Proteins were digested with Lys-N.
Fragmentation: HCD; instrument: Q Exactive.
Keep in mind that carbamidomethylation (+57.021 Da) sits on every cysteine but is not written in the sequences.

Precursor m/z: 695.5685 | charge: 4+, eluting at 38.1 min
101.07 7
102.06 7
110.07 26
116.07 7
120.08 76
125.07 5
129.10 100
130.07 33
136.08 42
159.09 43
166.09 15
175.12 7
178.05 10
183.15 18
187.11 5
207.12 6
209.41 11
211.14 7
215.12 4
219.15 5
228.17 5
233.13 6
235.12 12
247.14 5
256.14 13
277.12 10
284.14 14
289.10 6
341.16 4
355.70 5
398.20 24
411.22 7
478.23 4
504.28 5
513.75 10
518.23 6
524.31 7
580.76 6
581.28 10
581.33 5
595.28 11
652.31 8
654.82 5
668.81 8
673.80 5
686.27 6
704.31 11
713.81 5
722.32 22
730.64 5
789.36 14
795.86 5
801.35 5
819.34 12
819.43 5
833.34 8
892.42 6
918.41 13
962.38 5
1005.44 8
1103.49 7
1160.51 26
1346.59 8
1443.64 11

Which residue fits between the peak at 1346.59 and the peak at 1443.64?
The gap amounts to 97.05; the matching residue is proline (P) at residue mass 97.05.

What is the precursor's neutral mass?
Taking the proton mass 1.00728 off the m/z and then multiplying by 4 gives 2778.245 Da.

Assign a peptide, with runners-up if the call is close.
{"KVFEPHGCAYFPWGGQEHRSNEF": "very strong, 99%"}

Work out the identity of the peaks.
imm(F) = 120.08; imm(W) = 159.09; imm(Y) = 136.08; y10 = 1160.51; imm(H) = 110.07; y12++ = 722.32; y1 = 166.09; y6 = 789.36; int PW = 284.14; int PW-CO = 256.14; y7 = 918.41; int PH = 235.12; b10++ = 595.28; y12 = 1443.64; y2-H2O = 277.12; b9++ = 513.75; b11++ = 668.81; y5 = 652.31; y11 = 1346.59; imm(E) = 102.06; imm(Q) = 101.07; y9 = 1103.49; b2-NH3 = 211.14; int PH-CO = 207.12; int GCA = 289.10; int PHGCAY = 686.27; y10++ = 580.76; y12-NH3++ = 713.81; y13++ = 795.86; y11++ = 673.80; int VF-CO = 219.15; b2 = 228.17; b4 = 504.28; int VF = 247.14; int PWG = 341.16; b8++ = 478.23

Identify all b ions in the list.
b2, b4, b8, b9, b10 and b11.

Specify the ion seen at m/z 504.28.
The ion b4 gives the peak at m/z 504.28; it corresponds to the first 4 residues (KVFE), charge 1+.

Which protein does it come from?
Uncharacterized protein (BOX15_Mlig007819g1, A0A267G073), residues 145 to 167; number of other genes with the same peptide: 4.